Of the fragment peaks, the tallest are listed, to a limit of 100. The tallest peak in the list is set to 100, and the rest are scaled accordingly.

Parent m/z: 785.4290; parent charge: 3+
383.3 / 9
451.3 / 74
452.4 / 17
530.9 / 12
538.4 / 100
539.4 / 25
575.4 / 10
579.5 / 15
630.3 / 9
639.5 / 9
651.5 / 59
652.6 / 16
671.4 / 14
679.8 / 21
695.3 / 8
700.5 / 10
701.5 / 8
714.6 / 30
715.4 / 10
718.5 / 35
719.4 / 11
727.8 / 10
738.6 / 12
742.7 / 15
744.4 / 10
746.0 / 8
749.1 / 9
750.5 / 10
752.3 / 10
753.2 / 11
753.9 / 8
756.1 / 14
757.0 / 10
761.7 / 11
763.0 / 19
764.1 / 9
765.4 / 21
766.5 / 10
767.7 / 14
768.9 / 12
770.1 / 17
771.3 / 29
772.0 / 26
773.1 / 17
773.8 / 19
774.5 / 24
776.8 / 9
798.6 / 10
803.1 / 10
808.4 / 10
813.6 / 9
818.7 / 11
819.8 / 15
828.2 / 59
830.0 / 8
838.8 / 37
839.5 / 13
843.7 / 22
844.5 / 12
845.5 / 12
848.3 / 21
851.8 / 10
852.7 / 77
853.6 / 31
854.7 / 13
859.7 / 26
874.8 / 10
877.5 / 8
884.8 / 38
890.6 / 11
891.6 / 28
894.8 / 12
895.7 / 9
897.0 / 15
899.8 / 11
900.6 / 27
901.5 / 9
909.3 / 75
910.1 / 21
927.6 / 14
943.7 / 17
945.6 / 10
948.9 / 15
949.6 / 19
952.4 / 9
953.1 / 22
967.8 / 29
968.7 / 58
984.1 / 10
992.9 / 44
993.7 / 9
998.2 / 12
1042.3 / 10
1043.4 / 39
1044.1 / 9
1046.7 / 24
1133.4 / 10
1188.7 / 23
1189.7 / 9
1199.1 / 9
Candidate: VGLTSEILNSFEHEFLSK[+304.2071] 99%
PTMs: a TMTpro tag on K18 | Molecular formula: C101[13C]7H169N23[15N]2O33 | Calculated mass: 2353.2490 Da | Mass error: +6.9 ppm | Intensity explained: 36% | Bond coverage: 9 of 17 | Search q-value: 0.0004 | Protein: DNA polymerase alpha subunit B (POLA2, Q14181) | Location: 55-72 | Protein's organism: Homo sapiens | Neutral mass: 2353.265 Da | Stretches of unproven order: V1-L3, S5-E6, N9-E14
Annotated peaks: 451.3 [y1+], 538.4 [y2+], 651.5 [y3+], 798.6 [y4+], 828.2 [y11++], 884.8 [y12++], 992.9 [y14++], 1043.4 [y15++], 700.5 [b7+], 813.6 [b8+], 852.7 [b15++], 909.3 [b16++], 714.6 [y9++ or b13++], 927.6 [y5+ or b9+], 452.4 [y1+ isotope], 539.4 [y2+ isotope], 652.6 [y3+ isotope]

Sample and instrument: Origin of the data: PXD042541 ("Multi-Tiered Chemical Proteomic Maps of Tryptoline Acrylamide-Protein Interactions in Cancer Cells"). Sample origin: Homo sapiens. Sample details: strain: Ramos; material: cells. The protein sample was treated with trypsin for digestion. Fragmentation: CID. Expect fragment mass errors of up to 0.5 m/z.